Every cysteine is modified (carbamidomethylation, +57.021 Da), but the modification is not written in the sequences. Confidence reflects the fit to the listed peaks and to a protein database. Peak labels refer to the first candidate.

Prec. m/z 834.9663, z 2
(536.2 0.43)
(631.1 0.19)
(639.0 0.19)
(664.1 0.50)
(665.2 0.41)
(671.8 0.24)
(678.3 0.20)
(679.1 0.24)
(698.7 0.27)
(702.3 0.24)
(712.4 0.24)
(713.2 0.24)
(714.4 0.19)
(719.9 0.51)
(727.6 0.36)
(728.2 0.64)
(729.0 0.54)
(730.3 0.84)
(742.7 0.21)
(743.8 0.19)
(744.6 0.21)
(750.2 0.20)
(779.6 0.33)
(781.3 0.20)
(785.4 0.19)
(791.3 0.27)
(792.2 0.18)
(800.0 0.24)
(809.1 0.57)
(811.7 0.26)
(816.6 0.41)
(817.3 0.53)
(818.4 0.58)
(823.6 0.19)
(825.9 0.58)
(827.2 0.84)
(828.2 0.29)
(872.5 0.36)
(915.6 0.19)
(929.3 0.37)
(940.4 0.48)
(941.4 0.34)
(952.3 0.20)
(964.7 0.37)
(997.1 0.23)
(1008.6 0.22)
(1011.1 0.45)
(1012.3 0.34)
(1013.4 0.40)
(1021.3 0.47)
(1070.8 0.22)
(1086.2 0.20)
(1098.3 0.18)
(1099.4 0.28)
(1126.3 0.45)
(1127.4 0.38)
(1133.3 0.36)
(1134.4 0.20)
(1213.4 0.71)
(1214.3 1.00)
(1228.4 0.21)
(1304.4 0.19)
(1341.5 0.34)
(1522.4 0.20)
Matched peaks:
536.2 y4
664.1 y5 +Q
827.2 y6 +Y
940.4 y7 +L
1011.1 y8 +A
1126.3 y9 +D
1213.4 y10 +S
1341.5 y11 +Q
727.6 y12^2+ +L
1133.3 b10
1522.4 b13 +YIL
825.9 p-H2O^2+
828.2 y6 isotope
941.4 y7 isotope
1012.3 y8 isotope
1127.4 y9 isotope
1134.4 b10 isotope
Likeliest peptide: TLLQSDALYQYILK - 0.50; alternatively TILQSDALYQYILK - 0.50

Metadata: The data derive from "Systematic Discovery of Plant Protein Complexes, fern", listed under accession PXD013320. The sample was obtained from Ceratopteris richardii. The sample: run type: fraction series; material: frond extract; extract: native extract, size exclusion chromatography. Proteins were proteolysed with trypsin. Instrument for these spectra: Orbitrap Fusion. Fragment masses are of low resolution, good to about 0.5 m/z.